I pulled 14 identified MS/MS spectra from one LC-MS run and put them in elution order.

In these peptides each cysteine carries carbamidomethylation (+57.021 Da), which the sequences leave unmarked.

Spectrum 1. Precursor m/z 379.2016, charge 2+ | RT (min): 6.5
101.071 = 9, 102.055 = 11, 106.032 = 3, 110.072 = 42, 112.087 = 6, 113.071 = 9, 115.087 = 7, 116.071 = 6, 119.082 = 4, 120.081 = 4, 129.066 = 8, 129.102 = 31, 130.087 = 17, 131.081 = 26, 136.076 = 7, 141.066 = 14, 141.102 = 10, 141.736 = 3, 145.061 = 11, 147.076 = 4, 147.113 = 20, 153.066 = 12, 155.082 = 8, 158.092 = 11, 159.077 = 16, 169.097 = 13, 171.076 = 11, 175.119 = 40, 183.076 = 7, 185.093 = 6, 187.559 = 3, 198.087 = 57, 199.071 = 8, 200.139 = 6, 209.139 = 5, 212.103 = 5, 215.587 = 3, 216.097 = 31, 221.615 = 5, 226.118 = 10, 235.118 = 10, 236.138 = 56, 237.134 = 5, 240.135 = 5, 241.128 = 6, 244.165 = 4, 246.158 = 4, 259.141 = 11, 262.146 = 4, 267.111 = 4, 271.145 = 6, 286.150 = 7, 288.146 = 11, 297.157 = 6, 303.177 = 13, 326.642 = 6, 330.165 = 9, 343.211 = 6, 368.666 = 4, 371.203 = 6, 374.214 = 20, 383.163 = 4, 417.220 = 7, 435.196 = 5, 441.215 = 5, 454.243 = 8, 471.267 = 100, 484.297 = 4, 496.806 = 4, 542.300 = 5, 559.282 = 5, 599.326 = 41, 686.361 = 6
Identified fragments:
175.119,y1 +R
246.158,y2 +A
303.177,y3 +G
374.214,y4 +A
471.267,y5 +P
236.138,y5 2+
542.300,y6 +A
599.326,y7 +G
686.361,y8 +S
159.077,b2 +AS
216.097,b3 +G
158.092,y1-NH3
286.150,y3-NH3
454.243,y5-NH3
141.066,b2-H2O
198.087,b3-H2O
131.081,a2
101.071,int GA-CO
129.066,int GA
141.102,int AP-CO
145.061,int SG
169.097,int AP
226.118,int GAP
240.135,int APA
297.157,int GAPA
112.087,imm R-NH3
Proposed sequence: ASGAPAGAR, probability 0.99
Elemental formula: C30H52N12O11
Calculated monoisotopic mass: 756.3879 Da
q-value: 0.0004
Precursor neutral mass: 756.389 Da

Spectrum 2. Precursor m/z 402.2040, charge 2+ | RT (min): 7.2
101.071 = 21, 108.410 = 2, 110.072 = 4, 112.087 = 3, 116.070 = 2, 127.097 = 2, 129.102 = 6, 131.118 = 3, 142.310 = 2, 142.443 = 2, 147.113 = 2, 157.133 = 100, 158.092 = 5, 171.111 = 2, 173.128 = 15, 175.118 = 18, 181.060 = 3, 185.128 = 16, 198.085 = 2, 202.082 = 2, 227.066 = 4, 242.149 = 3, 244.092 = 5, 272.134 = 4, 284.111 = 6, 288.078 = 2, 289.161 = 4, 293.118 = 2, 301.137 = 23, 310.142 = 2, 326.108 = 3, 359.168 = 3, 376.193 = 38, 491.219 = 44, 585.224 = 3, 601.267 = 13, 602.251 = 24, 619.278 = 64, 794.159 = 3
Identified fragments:
175.118,y1 +R
289.161,y2 +N
376.193,y3 +S
491.219,y4 +D
619.278,y5 +Q
310.142,y5 2+
185.128,b2 +AL
158.092,y1-NH3
272.134,y2-NH3
359.168,y3-NH3
601.267,y5-H2O
602.251,y5-NH3
301.137,y5-H2O 2+
157.133,a2
202.082,int SN
242.149,int LQ
244.092,int QD
101.071,imm Q
112.087,imm R-NH3
Proposed sequence: ALQDSNR, probability 0.99
Elemental formula: C31H54N12O13
Calculated monoisotopic mass: 802.3933 Da
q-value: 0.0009
Precursor neutral mass: 802.393 Da

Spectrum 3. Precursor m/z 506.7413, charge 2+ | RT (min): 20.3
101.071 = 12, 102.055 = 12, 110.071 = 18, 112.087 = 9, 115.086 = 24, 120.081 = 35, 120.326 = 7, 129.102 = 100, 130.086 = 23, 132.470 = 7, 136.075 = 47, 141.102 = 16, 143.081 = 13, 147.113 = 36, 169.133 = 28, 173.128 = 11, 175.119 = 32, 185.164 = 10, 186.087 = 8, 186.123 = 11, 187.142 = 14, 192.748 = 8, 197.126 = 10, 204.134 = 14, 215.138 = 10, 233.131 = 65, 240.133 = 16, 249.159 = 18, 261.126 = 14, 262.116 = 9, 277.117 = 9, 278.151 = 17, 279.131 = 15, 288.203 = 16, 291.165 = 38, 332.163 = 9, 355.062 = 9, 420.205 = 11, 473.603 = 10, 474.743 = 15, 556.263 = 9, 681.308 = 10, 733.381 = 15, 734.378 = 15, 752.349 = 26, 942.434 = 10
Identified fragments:
147.113,y1 +K
204.134,y2 +G
291.165,y3 +S
420.205,y4 +E
752.349,y7 +ANF
261.126,b2 +M[Oxidation]L
332.163,b3 +A
129.102,y1-H2O
130.086,y1-NH3
186.123,y2-H2O
197.126,b2-CH4SO
233.131,a2
474.743,precursor-CH4SO 2+
102.055,imm E
120.081,imm F
Proposed sequence: M[Oxidation]LANFESGK, probability 0.99
Elemental formula: C43H69N11O15S
Calculated monoisotopic mass: 1011.4695 Da
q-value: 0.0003
Precursor neutral mass: 1011.468 Da

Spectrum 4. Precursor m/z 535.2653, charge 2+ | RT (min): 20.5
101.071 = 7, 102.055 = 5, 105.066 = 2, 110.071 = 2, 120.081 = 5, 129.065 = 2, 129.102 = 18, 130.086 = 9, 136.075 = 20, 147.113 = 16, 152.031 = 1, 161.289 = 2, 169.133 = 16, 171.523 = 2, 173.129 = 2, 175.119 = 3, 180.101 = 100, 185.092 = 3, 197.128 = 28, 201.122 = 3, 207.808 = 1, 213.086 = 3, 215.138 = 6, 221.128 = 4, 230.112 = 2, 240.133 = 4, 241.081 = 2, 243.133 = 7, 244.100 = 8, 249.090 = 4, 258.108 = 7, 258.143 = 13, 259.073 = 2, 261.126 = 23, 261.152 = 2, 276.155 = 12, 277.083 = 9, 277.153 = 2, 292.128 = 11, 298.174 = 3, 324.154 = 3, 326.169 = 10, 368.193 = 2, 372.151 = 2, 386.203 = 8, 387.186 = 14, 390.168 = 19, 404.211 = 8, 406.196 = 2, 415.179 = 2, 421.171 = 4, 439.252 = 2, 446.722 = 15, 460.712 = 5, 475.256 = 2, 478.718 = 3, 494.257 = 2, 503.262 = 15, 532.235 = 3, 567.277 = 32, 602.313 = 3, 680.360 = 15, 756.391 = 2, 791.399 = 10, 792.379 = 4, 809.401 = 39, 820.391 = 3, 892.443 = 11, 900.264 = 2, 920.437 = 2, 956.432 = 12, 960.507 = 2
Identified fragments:
147.113,y1 +K
276.155,y2 +E
404.211,y3 +Q
567.277,y4 +Y
680.360,y5 +I
809.401,y6 +E
956.432,y7 +M[Oxidation]
478.718,y7 2+
261.126,b2 +LM[Oxidation]
390.168,b3 +E
129.102,y1-H2O
130.086,y1-NH3
258.143,y2-H2O
386.203,y3-H2O
387.186,y3-NH3
791.399,y6-H2O
792.379,y6-NH3
892.443,y7-CH4SO
446.722,y7-CH4SO 2+
197.128,b2-CH4SO
326.169,b3-CH4SO
439.252,b4-CH4SO
602.313,b5-CH4SO
503.262,precursor-CH4SO 2+
215.138,int EI-CO
230.112,int QE-CO
243.133,int EI
249.090,int M[Oxidation]E-CO
258.108,int QE
259.073,int M[Oxidation]E-H2O
277.083,int M[Oxidation]E
277.153,int IY
292.128,int YQ
406.196,int EIY
421.171,int YQE
101.071,imm Q
102.055,imm E
136.075,imm Y
Proposed sequence: LM[Oxidation]EIYQEK, probability 0.99
Elemental formula: C47H76N10O16S
Calculated monoisotopic mass: 1068.5161 Da
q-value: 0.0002
Precursor neutral mass: 1068.516 Da

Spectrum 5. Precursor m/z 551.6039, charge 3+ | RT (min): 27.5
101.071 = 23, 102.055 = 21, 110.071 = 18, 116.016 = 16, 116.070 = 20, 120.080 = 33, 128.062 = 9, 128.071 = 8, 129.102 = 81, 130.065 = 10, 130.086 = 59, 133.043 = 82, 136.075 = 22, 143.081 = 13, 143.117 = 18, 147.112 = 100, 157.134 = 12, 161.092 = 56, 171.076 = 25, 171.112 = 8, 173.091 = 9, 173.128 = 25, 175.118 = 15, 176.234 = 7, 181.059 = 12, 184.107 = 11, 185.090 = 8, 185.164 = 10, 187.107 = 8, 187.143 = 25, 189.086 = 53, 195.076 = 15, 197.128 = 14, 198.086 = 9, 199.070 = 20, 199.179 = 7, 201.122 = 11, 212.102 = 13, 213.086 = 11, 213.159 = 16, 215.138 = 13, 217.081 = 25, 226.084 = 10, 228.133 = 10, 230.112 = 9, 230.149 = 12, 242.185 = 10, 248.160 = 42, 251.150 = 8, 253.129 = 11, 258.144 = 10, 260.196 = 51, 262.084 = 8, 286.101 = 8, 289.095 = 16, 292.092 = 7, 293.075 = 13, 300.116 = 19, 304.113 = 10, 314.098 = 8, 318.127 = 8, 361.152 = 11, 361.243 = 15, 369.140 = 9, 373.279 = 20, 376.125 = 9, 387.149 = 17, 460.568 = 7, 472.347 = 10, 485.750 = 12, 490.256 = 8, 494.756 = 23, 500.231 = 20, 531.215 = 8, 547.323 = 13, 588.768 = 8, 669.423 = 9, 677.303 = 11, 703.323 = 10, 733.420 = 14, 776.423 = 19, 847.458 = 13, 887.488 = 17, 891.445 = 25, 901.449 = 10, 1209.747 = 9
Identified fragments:
147.112,y1 +K
260.196,y2 +L
373.279,y3 +I
187.143,y3 2+
472.347,y4 +V
733.420,y6 +NM[Oxidation]
189.086,b2 +TS
318.127,b3 +E
129.102,y1-H2O
130.086,y1-NH3
242.185,y2-H2O
669.423,y6-CH4SO
171.076,b2-H2O
300.116,b3-H2O
387.149,b4-H2O
500.231,b5-H2O
161.092,a2
286.101,int SES-H2O
304.113,int SES
361.152,int SLC
376.125,int NNM[Oxidation]
101.071,imm Q
102.055,imm E
133.043,imm C(cam)
Proposed sequence: TSESLCQNNM[Oxidation]VILK, probability 0.99
Elemental formula: C67H117N19O25S2
Calculated monoisotopic mass: 1651.7909 Da
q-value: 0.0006
Precursor neutral mass: 1651.790 Da

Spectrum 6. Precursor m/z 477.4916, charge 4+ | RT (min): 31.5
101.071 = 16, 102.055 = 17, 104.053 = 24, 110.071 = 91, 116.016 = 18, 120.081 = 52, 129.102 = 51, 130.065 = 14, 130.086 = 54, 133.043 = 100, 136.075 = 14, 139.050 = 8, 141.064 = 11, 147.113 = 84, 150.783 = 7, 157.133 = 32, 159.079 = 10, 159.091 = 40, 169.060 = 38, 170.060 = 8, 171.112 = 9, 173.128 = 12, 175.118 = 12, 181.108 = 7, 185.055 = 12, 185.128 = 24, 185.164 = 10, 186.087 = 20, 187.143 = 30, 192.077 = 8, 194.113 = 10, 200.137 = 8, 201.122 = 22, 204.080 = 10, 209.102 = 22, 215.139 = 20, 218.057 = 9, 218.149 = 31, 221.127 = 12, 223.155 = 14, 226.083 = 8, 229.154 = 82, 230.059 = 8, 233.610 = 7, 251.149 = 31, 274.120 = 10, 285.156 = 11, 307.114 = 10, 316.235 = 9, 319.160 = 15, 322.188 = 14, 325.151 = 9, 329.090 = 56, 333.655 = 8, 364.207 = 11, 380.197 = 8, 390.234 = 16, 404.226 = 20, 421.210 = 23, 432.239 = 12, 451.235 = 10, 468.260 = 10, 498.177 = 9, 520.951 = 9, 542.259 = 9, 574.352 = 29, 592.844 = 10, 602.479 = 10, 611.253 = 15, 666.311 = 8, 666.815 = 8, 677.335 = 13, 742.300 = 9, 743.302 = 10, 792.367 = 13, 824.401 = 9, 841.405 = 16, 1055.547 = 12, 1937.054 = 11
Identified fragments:
147.113,y1 +K
319.160,y3 +GD
432.239,y4 +L
285.156,y5 2+ +H
841.405,y8 +SAN
421.210,y8 2+
1055.547,y10 +TL
520.951,y15 3+
129.102,y1-H2O
130.086,y1-NH3
666.311,y6-NH3
824.401,y8-NH3
169.060,b2-H2O
329.090,b3-H2O
102.055,a1
159.079,a2
322.188,int LAH
110.071,imm H
133.043,imm C(cam)
Proposed sequence: EGCALAHLTLSANHLGDK, probability 0.90
Elemental formula: C80H131N25O27S
Calculated monoisotopic mass: 1905.9367 Da
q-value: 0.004
Precursor neutral mass: 1905.937 Da

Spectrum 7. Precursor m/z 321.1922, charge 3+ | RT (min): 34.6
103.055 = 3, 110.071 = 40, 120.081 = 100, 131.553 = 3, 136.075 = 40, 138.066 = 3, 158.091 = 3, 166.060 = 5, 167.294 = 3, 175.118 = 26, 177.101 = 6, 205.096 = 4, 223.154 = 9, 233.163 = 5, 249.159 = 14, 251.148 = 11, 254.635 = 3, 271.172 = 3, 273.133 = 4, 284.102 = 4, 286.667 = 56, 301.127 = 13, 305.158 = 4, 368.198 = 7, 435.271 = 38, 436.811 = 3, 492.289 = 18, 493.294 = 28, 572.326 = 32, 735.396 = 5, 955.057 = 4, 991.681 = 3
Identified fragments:
175.118,y1 +R
435.271,y3 +LF
572.326,y4 +H
286.667,y4 2+
735.396,y5 +Y
368.198,y5 2+
158.091,y1-NH3
305.158,y2-NH3
223.154,int HL-CO
251.148,int HL
273.133,int YH-CO
301.127,int YH
110.071,imm H
120.081,imm F
136.075,imm Y
Proposed sequence: LLYHLFR, probability 0.95
Elemental formula: C48H72N12O9
Calculated monoisotopic mass: 960.5545 Da
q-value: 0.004
Precursor neutral mass: 960.555 Da

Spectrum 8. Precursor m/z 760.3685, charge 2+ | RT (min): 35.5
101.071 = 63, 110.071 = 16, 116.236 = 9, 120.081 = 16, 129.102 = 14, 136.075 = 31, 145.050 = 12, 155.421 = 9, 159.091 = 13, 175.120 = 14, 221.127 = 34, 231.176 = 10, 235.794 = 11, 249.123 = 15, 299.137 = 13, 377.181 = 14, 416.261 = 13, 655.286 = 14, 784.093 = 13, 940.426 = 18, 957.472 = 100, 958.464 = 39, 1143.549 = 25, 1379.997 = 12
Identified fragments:
175.120,y1 +R
416.261,y3 +IQ
957.472,y8
1143.549,y9 +W
249.123,b2 +TF
377.181,b3 +Q
221.127,a2
101.071,imm Q
120.081,imm F
159.091,imm W
Proposed sequence: TFQWPNSQDIQR, probability 0.90
Elemental formula: C67H98N20O21
Calculated monoisotopic mass: 1518.7215 Da
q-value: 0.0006
Precursor neutral mass: 1518.722 Da

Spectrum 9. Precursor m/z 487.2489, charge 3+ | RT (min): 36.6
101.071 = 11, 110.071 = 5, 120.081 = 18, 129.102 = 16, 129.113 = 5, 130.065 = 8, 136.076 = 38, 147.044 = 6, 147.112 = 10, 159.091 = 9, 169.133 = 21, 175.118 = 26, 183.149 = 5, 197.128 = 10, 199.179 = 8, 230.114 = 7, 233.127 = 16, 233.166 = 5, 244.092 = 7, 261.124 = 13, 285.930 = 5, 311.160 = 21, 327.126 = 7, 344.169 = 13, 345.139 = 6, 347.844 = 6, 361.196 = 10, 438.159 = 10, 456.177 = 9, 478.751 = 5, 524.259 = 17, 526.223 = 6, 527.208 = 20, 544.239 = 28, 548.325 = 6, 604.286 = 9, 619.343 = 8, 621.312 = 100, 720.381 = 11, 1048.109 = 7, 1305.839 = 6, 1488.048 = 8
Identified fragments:
175.118,y1 +R
361.196,y2 +W
524.259,y3 +Y
621.312,y4 +P
311.160,y4 2+
720.381,y5 +V
244.092,b2 +QD
345.139,b3 +T
544.239,b5 +QA
344.169,y2-NH3
604.286,y4-NH3
327.126,b3-H2O
526.223,b5-H2O
527.208,b5-NH3
101.071,a1
169.133,int PV-CO
197.128,int PV
230.114,int TQ
233.127,int PY-CO
261.124,int PY
129.113,imm R
136.076,imm Y
159.091,imm W
Proposed sequence: QDTQAPVVPYWR, probability 0.99
Elemental formula: C67H98N18O19
Calculated monoisotopic mass: 1458.7256 Da
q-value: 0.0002
Precursor neutral mass: 1458.725 Da

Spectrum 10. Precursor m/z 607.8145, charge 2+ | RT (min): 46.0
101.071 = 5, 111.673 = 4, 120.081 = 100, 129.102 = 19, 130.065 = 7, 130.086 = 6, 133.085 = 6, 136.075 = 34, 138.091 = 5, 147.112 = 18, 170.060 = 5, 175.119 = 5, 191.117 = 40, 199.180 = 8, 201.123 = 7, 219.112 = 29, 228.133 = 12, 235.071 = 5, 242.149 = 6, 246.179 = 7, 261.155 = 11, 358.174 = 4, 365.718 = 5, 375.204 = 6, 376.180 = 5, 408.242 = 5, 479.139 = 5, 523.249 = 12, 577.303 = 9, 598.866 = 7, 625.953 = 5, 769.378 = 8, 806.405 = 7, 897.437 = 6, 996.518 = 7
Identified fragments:
147.112,y1 +K
261.155,y2 +N
376.180,y3 +D
523.249,y4 +F
769.378,y6 +FV
897.437,y7 +Q
996.518,y8 +V
219.112,b2 +AF
129.102,y1-H2O
130.086,y1-NH3
358.174,y3-H2O
191.117,a2
228.133,int VQ
375.204,int FVQ
101.071,imm Q
120.081,imm F
Proposed sequence: AFVQFVFDNK, probability 0.99
Elemental formula: C59H83N13O15
Calculated monoisotopic mass: 1213.6132 Da
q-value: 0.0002
Precursor neutral mass: 1213.614 Da

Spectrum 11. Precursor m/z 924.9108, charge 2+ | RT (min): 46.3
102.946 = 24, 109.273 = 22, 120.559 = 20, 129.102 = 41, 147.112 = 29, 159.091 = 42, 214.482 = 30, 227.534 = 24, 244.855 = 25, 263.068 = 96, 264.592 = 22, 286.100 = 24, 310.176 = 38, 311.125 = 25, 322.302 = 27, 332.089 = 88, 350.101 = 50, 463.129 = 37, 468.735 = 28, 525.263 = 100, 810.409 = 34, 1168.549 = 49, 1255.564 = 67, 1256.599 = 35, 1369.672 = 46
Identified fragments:
147.112,y1 +K
310.176,y2 +Y
525.263,y4 +SQ
810.409,y6 +WV
1168.549,y10
263.068,b2 +M[Oxidation]D
350.101,b3 +S
129.102,y1-H2O
286.100,b3-CH4SO
332.089,b3-H2O
463.129,b4-H2O
159.091,imm W
Proposed sequence: M[Oxidation]DSMLSSEAAWVSQYK, probability 0.90
Elemental formula: C79H121N19O28S2
Calculated monoisotopic mass: 1847.8070 Da
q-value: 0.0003
Precursor neutral mass: 1847.807 Da

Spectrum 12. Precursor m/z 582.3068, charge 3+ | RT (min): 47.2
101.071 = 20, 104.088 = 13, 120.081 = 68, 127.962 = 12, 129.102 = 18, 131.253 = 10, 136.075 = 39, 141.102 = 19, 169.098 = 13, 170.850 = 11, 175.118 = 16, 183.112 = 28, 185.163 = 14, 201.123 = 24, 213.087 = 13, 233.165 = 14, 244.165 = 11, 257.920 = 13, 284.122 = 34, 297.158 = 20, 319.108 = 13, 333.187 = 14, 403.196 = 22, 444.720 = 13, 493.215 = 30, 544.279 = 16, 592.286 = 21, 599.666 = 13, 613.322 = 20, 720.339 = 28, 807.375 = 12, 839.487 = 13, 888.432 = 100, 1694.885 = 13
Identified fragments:
175.118,y1 +R
333.187,y3 +SA
493.215,y4 +C
592.286,y5 +V
720.339,y6 +Q
888.432,y8 +PA
444.720,y8 2+
201.123,b2 +VT
183.112,b2-H2O
141.102,int PA-CO
169.098,int PA
213.087,int PD
284.122,int PDA
319.108,int CSA
101.071,imm Q
120.081,imm F
Proposed sequence: VTLPDAFLPAQVCSAR, probability 0.90
Elemental formula: C77H125N21O23S
Calculated monoisotopic mass: 1743.8978 Da
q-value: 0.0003
Precursor neutral mass: 1743.899 Da

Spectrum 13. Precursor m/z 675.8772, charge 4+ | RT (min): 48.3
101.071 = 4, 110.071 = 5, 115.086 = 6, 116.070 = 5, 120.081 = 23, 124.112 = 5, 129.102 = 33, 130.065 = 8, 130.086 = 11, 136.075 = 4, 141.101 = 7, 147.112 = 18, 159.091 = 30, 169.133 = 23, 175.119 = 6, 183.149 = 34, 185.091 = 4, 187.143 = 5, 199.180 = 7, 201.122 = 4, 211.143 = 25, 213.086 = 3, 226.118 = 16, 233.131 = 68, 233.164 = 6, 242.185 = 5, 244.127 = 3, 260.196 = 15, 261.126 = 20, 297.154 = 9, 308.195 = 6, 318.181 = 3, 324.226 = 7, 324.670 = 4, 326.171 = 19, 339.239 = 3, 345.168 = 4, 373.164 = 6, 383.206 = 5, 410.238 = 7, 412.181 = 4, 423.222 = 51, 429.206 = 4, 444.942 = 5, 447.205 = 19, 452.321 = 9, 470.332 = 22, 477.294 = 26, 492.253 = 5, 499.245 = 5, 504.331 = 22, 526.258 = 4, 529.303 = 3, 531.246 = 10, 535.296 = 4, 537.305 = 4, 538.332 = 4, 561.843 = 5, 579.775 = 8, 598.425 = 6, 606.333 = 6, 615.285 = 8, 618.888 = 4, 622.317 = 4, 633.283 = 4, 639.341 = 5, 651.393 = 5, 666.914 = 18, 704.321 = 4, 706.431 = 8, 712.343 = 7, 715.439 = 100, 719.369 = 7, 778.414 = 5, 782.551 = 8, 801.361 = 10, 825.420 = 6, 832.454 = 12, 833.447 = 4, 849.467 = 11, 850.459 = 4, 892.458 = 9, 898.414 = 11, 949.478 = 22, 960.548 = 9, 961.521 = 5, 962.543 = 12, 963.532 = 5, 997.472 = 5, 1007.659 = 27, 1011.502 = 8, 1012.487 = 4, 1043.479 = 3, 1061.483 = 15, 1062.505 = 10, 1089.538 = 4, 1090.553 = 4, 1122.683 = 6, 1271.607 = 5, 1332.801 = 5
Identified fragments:
147.112,y1 +K
260.196,y2 +L
187.143,y3 2+ +I
470.332,y4 +P
598.425,y5 +K
782.551,y7 +AI
1007.659,y9 +PQ
504.331,y9 2+
1122.683,y10 +D
561.843,y10 2+
666.914,y12 2+ +PL
444.942,y12 3+
715.439,y13 2+ +P
477.294,y13 3+
261.126,b2 +M[Oxidation]I
447.205,b3 +W
633.283,b4 +W
704.321,b5 +A
1061.483,b8 +NKD
531.246,b8 2+
579.775,b9 2+ +P
1271.607,b10 +L
129.102,y1-H2O
130.086,y1-NH3
242.185,y2-H2O
452.321,y4-H2O
706.431,y13-H2O 2+
383.206,b3-CH4SO
1043.479,b8-H2O
233.131,a2
183.149,int PL-CO
185.091,int DP-CO
211.143,int PL
213.086,int DP
226.118,int PQ
244.127,int KD
297.154,int PQA
308.195,int PLP
324.226,int PIL
326.171,int DPL
339.239,int IKP
345.168,int WW-CO
373.164,int WW
410.238,int PQAI
412.181,int DPQA
423.222,int DPLP
429.206,int ANKD
538.332,int PQAIK
622.317,int PLDPQA
101.071,imm Q
159.091,imm W
Proposed sequence: M[Oxidation]IWWANKDPLPPLDPQAIKPILK, probability 0.99
Elemental formula: C129H202N30O31S
Calculated monoisotopic mass: 2699.4873 Da
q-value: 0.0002
Precursor neutral mass: 2699.480 Da

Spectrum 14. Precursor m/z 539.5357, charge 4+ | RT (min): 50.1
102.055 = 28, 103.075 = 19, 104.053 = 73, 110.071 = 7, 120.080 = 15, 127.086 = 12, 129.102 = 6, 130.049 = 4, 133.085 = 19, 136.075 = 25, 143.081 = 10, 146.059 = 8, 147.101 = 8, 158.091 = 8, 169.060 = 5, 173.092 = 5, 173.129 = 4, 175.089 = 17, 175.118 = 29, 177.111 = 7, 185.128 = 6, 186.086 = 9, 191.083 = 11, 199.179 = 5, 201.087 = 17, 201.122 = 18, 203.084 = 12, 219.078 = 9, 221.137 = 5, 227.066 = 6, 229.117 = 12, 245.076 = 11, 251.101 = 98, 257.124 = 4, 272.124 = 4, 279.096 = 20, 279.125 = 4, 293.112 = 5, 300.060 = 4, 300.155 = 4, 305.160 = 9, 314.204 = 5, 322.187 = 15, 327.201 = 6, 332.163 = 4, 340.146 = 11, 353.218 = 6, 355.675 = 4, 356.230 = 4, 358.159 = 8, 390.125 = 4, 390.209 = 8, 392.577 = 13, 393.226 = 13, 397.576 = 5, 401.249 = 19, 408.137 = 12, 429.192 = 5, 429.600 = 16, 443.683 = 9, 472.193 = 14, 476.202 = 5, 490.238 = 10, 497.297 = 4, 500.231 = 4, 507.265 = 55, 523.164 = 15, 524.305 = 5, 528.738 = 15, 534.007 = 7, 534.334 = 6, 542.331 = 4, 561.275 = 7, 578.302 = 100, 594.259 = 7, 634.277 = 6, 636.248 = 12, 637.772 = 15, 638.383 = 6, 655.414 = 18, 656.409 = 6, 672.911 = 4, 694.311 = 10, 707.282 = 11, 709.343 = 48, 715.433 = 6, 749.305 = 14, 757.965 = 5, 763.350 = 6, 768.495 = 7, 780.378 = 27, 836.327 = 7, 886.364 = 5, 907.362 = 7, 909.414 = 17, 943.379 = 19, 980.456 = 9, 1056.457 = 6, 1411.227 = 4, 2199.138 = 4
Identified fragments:
175.118,y1 +R
390.209,y3 +NT
634.277,y5 +ED
749.305,y6 +D
886.364,y7 +H
443.683,y7 2+
943.379,y8 +G
472.193,y8 2+
1056.457,y9 +L
528.738,y9 2+
594.259,y10 2+ +M
637.772,y11 2+ +S
694.311,y12 2+ +L
356.230,b3 +KNI
542.331,b5 +VS
655.414,b6 +L
768.495,b7 +L
158.091,y1-NH3
638.383,b6-NH3
314.204,int SLL
327.201,int NIV
332.163,int LSM
102.055,imm E
104.053,imm M
110.071,imm H
Proposed sequence: KNIVSLLLSMLGHDEDNTR, probability 0.99
Elemental formula: C91H155N27O31S
Calculated monoisotopic mass: 2154.1103 Da
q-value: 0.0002
Precursor neutral mass: 2154.114 Da

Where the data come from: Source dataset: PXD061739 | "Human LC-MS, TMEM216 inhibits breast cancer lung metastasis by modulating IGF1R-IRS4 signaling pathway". The analysed material came from Homo sapiens. Experimental condition: strain: 293FT; material: cells; genotype: Flag-TMEM216 expression; treatment: Flag pull-down, bait TMEM216; extract: anti-Flag affinity eluate, SDS-PAGE gel band. Digestion of the proteins employed trypsin. Spectra from Q Exactive, fragmentation method HCD.